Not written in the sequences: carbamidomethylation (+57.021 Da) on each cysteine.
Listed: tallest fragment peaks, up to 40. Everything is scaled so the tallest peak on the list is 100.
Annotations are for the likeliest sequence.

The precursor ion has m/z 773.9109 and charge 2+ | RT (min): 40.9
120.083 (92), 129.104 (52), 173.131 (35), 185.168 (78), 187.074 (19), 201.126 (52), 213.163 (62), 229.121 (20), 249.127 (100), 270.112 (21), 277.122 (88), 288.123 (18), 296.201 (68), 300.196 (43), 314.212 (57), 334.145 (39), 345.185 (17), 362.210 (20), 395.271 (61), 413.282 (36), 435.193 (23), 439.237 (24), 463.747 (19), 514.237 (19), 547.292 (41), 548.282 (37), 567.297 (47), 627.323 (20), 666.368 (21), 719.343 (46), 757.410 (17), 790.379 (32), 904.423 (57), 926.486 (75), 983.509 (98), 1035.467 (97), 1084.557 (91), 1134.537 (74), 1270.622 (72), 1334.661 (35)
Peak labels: y(3) 362.210 | y(5) 547.292 | y(7) 719.343 | y(8) 790.379 | y(9) 904.423 | y(10) 1035.467 | y(11) 1134.537 | y(13) 1334.661 | b(2) 213.163 | b(3) 314.212 | b(4) 413.282 | y(1)-H2O 129.104 | y(3)-NH3 345.185 | b(3)-H2O 296.201 | b(4)-H2O 395.271 | b(10)-NH3 983.509 | a(2) 185.168 | int(TVV) 300.196
Proposed peptides:
* VITVVMNAGDGQTNK - 99%
Modified residues: none; Formula: C64H111N19O23S; Monoisotopic mass: 1545.7821 Da; Intensity explained: 51%; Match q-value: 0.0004; Species: Carnobacterium divergens
Looks chimeric with: FEGETGPYVQYTR [z=2] - b(2) 277.122 | b(3) 334.145 | y(3) 439.237 | y(4) 567.297 | y(5) 666.368 | y(7) 926.486 | y(9) 1084.557 | y(11) 1270.622

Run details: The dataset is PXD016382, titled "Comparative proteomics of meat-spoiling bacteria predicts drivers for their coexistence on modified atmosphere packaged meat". Conditions of this sample: material: bacterial cells; medium: meat simulation medium; time: exponential growth phase. Proteolysis was carried out with trypsin. Spectra were recorded on Q Exactive HF-X using HCD fragmentation.